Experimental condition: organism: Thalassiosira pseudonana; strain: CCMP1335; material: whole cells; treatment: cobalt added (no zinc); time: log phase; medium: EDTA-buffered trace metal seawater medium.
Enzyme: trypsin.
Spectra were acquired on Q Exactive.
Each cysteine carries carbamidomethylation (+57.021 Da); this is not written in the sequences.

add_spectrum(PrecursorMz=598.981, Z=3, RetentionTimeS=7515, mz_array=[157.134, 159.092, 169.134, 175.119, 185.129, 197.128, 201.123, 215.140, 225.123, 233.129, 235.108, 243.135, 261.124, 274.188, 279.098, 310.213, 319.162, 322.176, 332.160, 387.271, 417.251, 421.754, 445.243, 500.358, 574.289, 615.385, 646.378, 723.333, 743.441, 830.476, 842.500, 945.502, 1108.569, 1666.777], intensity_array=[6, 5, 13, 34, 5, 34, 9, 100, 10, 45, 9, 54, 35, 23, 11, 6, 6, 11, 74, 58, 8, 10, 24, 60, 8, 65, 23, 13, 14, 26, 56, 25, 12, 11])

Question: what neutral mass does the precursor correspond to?
Take the m/z, subtract 1.00728, multiply what remains by 3, and you get 1793.921 Da.

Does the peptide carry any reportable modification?
No modification to report.

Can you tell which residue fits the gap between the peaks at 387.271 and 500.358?
Gap: 113.087 | Match: leucine or isoleucine (L/I) | Residue mass: 113.084

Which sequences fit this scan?
1. ELPYALYDSQDILVR | confident

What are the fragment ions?
215.14: a2, 332.16: internal PYA, 615.39: y5, 500.36: y4, 387.27: y3, 243.14: b2, 233.13: internal PY-CO, 261.12: internal PY, 175.12: y1, 830.48: y7, 945.50: y8, 445.24: internal LPYA, 274.19: y2, 743.44: y6, 723.33: internal PYALYD, 1108.57: y9, 279.10: internal YD, 322.18: b3-H2O, 225.12: b2-H2O, 235.11: internal YA, 574.29: b5, 157.13: internal AL-CO, 185.13: internal AL

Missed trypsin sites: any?
There are none.

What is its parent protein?
Limiting CO2-inducible protein B/C beta carbonyic anhydrase domain-containing protein (THAPSDRAFT_bd1766, B8LE18, Thalassiosira pseudonana), residues 342 to 356.

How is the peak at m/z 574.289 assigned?
The ion b5 gives the peak at m/z 574.289; it corresponds to the first 5 residues (ELPYA), charge 1+.

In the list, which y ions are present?
y1, y2, y3, y4, y5, y6, y7, y8 and y9.